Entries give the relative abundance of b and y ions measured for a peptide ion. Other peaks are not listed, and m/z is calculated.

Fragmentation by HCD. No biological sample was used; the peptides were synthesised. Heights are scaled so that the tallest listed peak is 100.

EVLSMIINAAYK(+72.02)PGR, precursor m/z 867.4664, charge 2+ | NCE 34
175.12 ... 38 = y1
229.12 ... 17 = b2
232.14 ... 5 = y2
342.20 ... 6 = b3
429.23 ... 18 = b4
531.29 ... 17 = y9++
560.27 ... 49 = b5
673.36 ... 27 = b6
786.44 ... 4 = b7
834.45 ... 10 = y7
1205.62 ... 100 = b11

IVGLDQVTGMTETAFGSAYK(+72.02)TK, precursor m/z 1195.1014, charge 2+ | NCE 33
147.11 ... 26 = y1
213.16 ... 46 = b2
248.16 ... 28 = y2
270.18 ... 100 = b3
448.28 ... 66 = y3
498.29 ... 23 = b5
611.34 ... 55 = y4
682.38 ... 28 = y5
769.41 ... 28 = y6
826.43 ... 70 = y7
973.50 ... 54 = y8
1044.54 ... 26 = y9
1145.58 ... 29 = y10
1274.63 ... 64 = y11
1375.67 ... 31 = y12
1664.78 ... 40 = y15

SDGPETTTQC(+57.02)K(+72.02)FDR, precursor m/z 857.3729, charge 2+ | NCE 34
175.12 ... 100 = y1
203.07 ... 14 = b2
260.09 ... 9 = b3
290.15 ... 25 = y2
357.14 ... 7 = b4
437.21 ... 38 = y3
486.18 ... 6 = b5
587.23 ... 8 = b6
637.33 ... 29 = y4
756.34 ... 17 = y12++

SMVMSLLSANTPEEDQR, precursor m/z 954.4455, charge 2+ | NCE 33
175.12 ... 14 = y1
219.08 ... 40 = b2
303.18 ... 55 = y2
318.15 ... 31 = b3
418.20 ... 6 = y3
536.22 ... 6 = b5
547.25 ... 10 = y4
649.30 ... 6 = b6
773.34 ... 43 = y6
874.39 ... 18 = y7
988.43 ... 29 = y8
1059.47 ... 36 = y9
1146.50 ... 100 = y10
1259.59 ... 58 = y11
1372.67 ... 17 = y12
1459.70 ... 19 = y13
1590.74 ... 12 = y14

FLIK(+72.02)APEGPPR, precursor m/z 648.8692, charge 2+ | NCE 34
175.12 ... 35 = y1
261.16 ... 55 = b2
326.67 ... 5 = y6++
374.24 ... 7 = b3
426.25 ... 33 = y4
518.79 ... 5 = y9++
652.34 ... 100 = y6
723.38 ... 92 = y7
871.49 ... 5 = b7
923.49 ... 75 = y8
1036.58 ... 56 = y9

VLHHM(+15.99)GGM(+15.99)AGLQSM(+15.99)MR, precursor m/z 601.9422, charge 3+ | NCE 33
175.12 ... 14 = y1
213.16 ... 14 = b2
374.68 ... 52 = b7++
448.20 ... 88 = b8++
483.72 ... 32 = b9++
512.23 ... 46 = b10++
540.23 ... 76 = y4
668.29 ... 100 = y5
781.37 ... 24 = y6
796.33 ... 14 = y14++
838.39 ... 45 = y7
1023.45 ... 18 = b10

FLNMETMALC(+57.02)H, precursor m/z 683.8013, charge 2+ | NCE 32
156.08 ... 61 = y1
261.16 ... 81 = b2
316.11 ... 100 = y2
375.20 ... 98 = b3
429.19 ... 62 = y3
496.70 ... 1 = y8++
500.23 ... 42 = y4
631.27 ... 24 = y5
635.29 ... 4 = b5
732.32 ... 30 = y6
736.33 ... 1 = b6
861.36 ... 29 = y7
938.41 ... 2 = b8
992.40 ... 25 = y8
1106.44 ... 37 = y9
1219.53 ... 7 = y10

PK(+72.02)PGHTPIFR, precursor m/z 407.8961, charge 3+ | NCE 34
175.12 ... 44 = y1
266.67 ... 17 = y4++
295.16 ... 16 = b5++
298.18 ... 36 = b2
322.19 ... 19 = y2
345.68 ... 4 = b6++
385.72 ... 2 = y6++
395.23 ... 2 = b3
435.27 ... 22 = y3
452.25 ... 23 = b4
462.76 ... 3 = y8++
532.32 ... 100 = y4
589.31 ... 6 = b5
633.37 ... 12 = y5
770.43 ... 1 = y6
827.45 ... 5 = y7
924.51 ... 2 = y8

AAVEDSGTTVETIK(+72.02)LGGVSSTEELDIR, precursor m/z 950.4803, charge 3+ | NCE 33
143.08 ... 5 = b2
175.12 ... 29 = y1
242.15 ... 21 = b3
288.20 ... 88 = y2
371.19 ... 4 = b4
403.23 ... 15 = y3
486.22 ... 6 = b5
516.31 ... 10 = y4
645.36 ... 16 = y5
731.32 ... 7 = b8
774.40 ... 14 = y6
832.37 ... 6 = b9
875.45 ... 23 = y7
931.44 ... 7 = b10
962.48 ... 25 = y8
1049.51 ... 100 = y9
1148.58 ... 17 = y10
1205.60 ... 28 = y11
1262.62 ... 87 = y12
1274.61 ... 5 = b13
1375.71 ... 37 = y13
1575.82 ... 8 = y14

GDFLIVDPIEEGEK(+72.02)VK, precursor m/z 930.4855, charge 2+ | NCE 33
147.11 ... 18 = y1
173.06 ... 6 = b2
320.12 ... 100 = b3
433.21 ... 44 = b4
446.30 ... 17 = y3
546.29 ... 11 = b5
632.36 ... 13 = y5
761.40 ... 10 = y6
890.45 ... 23 = y7
1003.53 ... 13 = y8
1100.58 ... 98 = y9
1215.61 ... 45 = y10
1314.68 ... 46 = y11
1427.76 ... 13 = y12